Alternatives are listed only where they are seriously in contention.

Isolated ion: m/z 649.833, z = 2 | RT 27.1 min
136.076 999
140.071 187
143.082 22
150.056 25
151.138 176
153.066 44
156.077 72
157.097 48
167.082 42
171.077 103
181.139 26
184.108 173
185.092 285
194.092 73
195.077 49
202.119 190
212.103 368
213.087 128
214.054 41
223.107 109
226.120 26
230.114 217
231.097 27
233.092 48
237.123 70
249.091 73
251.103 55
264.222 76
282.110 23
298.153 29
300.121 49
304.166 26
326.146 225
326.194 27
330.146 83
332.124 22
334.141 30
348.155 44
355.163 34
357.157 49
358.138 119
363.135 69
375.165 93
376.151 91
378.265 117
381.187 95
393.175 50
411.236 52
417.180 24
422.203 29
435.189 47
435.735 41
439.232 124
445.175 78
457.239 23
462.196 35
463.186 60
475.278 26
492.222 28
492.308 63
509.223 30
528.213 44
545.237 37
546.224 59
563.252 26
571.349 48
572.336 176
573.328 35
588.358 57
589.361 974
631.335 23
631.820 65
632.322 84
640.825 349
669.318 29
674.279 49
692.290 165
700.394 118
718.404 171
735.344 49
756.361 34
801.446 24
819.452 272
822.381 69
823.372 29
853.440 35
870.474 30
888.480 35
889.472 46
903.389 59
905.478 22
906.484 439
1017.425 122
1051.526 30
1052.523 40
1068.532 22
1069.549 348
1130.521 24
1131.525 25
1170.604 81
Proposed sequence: QTYSTEPNNLK[+4.0251]
Match confidence: 0.99
Alternatives: none found
Mods: a SILAC label on K11; Calculated monoisotopic mass: 1297.6452 Da; Bonds covered: 10 of 10; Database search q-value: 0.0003; Taxon: Homo sapiens; Neutral mass: 1297.651 Da
Fragment ions:
151.14,y_1
264.22,y_2
378.27,y_3
492.31,y_4
589.36,y_5
718.40,y_6
819.45,y_7
906.48,y_8
1069.55,y_9
1170.60,y_10
230.11,b_2
393.18,b_3
475.28,y_4-NH3
572.34,y_5-NH3
700.39,y_6-H2O
801.45,y_7-H2O
888.48,y_8-H2O
1052.52,y_9-NH3
212.10,b_2-H2O
213.09,b_2-NH3
375.17,b_3-H2O
376.15,b_3-NH3
462.20,b_4-H2O
463.19,b_4-NH3
563.25,b_5-H2O
692.29,b_6-H2O
903.39,b_8-H2O
1017.43,b_9-H2O
1130.52,b_10-H2O
202.12,a_2
640.83,precursor-H2O++
223.11,internal-YS-CO
231.10,internal-TE
233.09,internal-YS-H2O
251.10,internal-YS
326.15,internal-PNN
439.23,internal-PNNL
136.08,imm Y
1131.53,b_10-H2O 13C

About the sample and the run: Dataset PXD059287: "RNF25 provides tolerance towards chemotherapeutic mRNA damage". The origin of the sample is Homo sapiens. The digesting enzyme was trypsin. The instrument was Q Exactive Plus, and the fragmentation method was HCD.